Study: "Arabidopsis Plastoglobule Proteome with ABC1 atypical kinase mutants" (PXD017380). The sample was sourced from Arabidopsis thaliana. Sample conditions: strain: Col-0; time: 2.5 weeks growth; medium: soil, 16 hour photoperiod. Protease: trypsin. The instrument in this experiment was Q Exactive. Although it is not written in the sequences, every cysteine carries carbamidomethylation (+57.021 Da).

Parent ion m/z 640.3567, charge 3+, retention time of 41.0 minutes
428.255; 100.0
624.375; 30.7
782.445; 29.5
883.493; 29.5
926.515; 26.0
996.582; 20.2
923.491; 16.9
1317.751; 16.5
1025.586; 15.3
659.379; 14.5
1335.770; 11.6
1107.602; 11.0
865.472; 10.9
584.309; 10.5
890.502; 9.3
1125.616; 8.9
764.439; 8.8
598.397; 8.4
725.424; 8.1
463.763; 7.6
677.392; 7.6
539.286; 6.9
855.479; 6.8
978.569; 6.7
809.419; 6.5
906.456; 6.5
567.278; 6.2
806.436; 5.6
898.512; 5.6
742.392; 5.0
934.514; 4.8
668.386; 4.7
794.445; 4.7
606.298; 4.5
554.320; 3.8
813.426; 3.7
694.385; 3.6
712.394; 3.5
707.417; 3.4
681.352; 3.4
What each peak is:
428.255 → y4
624.375 → y6 +PV
725.424 → y7 +T
782.445 → y8 +G
883.493 → y9 +T
996.582 → y10 +L
1125.616 → y11 +E
1335.770 → y13 +PL
668.386 → y13^2
584.309 → b6
681.352 → b7 +P
794.445 → b8 +L
923.491 → b9 +E
707.417 → y7-H2O
764.439 → y8-H2O
865.472 → y9-H2O
978.569 → y10-H2O
1107.602 → y11-H2O
1317.751 → y13-H2O
659.379 → y13-H2O^2
567.278 → b6-NH3
906.456 → b9-NH3
554.320 → internal PLELT
Call: GLANDLPLELTGTPVPPSK (prob. 0.99)
Modifications: none
Calculated mass: 1918.0411 Da
Mass error: +3.7 ppm
Intensity explained: 74%
Bonds covered: 9 of 18
Observed mass: 1918.048 Da
Residues whose order the peaks leave open: G1-L6, P14-V15, P16-K19